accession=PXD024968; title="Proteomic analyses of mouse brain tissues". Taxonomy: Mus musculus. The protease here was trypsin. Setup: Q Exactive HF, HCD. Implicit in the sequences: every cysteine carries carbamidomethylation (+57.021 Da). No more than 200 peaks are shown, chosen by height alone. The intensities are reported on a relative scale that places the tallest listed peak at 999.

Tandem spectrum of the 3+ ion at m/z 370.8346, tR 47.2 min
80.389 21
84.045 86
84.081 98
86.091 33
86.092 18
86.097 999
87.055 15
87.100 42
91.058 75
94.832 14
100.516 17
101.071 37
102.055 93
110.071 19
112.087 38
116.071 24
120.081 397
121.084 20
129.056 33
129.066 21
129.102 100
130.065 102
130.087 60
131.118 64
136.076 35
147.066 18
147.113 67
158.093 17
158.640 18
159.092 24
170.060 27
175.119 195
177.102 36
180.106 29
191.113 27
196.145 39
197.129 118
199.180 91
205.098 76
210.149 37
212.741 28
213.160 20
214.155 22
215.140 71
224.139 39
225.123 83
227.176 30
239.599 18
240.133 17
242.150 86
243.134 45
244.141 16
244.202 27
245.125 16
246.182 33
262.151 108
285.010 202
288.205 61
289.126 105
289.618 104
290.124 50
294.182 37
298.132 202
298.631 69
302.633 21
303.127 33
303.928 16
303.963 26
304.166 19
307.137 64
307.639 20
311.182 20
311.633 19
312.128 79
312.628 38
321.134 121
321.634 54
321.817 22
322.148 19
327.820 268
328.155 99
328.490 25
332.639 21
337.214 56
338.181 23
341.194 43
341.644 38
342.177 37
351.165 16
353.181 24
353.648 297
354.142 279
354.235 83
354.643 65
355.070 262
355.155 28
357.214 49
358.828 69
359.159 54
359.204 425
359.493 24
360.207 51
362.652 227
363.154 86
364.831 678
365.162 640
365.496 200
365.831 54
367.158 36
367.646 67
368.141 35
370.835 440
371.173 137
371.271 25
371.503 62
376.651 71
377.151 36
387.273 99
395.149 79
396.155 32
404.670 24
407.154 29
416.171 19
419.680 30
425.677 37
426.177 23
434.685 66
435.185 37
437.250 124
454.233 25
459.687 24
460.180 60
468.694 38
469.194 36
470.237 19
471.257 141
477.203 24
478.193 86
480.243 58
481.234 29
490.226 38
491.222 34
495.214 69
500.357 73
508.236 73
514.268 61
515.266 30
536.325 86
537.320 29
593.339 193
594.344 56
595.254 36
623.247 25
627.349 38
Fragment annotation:
m/z 175.119: y1 +R
m/z 262.151: y2 +S
m/z 359.204: y3 +P
m/z 180.106: y3++
m/z 341.644: y6++ +GVE[+37.9469]
m/z 434.685: y7++ +W
m/z 290.124: y7+++
m/z 491.222: y8++ +I
m/z 327.820: y8+++
m/z 243.134: b2 +EI
m/z 158.093: y1-NH3
m/z 244.141: y2-H2O
m/z 245.125: y2-NH3
m/z 341.194: y3-H2O
m/z 342.177: y3-NH3
m/z 332.639: y6-H2O++
m/z 425.677: y7-H2O++
m/z 225.123: b2-H2O
m/z 102.055: a1
m/z 215.140: a2
m/z 364.831: prec-H2O+++
m/z 370.835: prec+++
m/z 84.045: immonium E-H2O
m/z 86.097: immonium L/I
m/z 112.087: immonium R-NH3
m/z 159.092: immonium W
m/z 87.100: immonium L/I iso1
m/z 328.155: y8+++ iso1
m/z 328.490: y8+++ iso2
m/z 360.207: y3 iso1
m/z 365.162: prec-H2O+++ iso1
m/z 365.496: prec-H2O+++ iso2
m/z 365.831: prec-H2O+++ iso3
m/z 371.173: prec+++ iso1
m/z 426.177: y7-H2O++ iso1
m/z 435.185: y7++ iso1
Proposed peptide: EIWGVEPSR, carrying a calcium ion in place of two protons (+37.947 Da) at an undetermined site (strong, 90%)
Neutral mass: 1109.482 Da